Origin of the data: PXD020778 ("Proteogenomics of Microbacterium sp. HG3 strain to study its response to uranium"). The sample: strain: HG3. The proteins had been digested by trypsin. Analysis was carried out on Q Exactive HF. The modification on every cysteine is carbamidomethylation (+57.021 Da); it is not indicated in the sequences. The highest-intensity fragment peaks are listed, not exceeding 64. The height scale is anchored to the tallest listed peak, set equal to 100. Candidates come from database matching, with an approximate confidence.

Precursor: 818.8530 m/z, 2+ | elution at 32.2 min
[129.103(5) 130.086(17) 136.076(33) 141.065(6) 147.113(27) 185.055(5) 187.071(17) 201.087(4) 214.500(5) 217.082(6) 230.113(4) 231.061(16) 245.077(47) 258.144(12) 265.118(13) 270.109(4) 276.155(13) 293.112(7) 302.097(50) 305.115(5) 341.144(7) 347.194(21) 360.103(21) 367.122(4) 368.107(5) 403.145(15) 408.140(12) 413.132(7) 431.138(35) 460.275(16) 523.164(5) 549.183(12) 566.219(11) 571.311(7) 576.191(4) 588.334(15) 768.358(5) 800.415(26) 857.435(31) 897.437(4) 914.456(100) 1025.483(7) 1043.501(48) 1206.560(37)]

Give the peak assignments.
* 147.113 = y1+
* 276.155 = y2+
* 347.194 = y3+
* 460.275 = y4+
* 588.334 = y5+
* 800.415 = y7+
* 857.435 = y8+
* 914.456 = y9+
* 1043.501 = y10+
* 1206.560 = y11+
* 187.071 = b2+
* 302.097 = b3+
* 431.138 = b4+
* 129.103 = y1-H2O+
* 130.086 = y1-NH3+
* 258.144 = y2-H2O+
* 571.311 = y5-NH3+
* 897.437 = y9-NH3+
* 1025.483 = y10-H2O+
* 413.132 = b4-H2O+
* 576.191 = b5-H2O+
* 403.145 = a4+
* 201.087 = int(AE)
* 217.082 = int(DE-CO)
* 231.061 = int(DD)
* 245.077 = int(DE)
* 265.118 = int(EY-CO)
* 270.109 = int(GPD)
* 293.112 = int(EY)
* 341.144 = int(PDQ)
* 360.103 = int(DDE)
* 408.140 = int(DEY)
* 523.164 = int(DDEY)
* 136.076 = Imm-Y

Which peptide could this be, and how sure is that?
  ADDEYEGGPDQLAEK (99%)

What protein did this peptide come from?
GTPase Der (der, A0A4Y4BCM1, Microbacterium maritypicum), residues 2 to 16.

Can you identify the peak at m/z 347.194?
The signal at m/z 347.194 corresponds to y3+, namely the last 3 residues (AEK), charge 1+.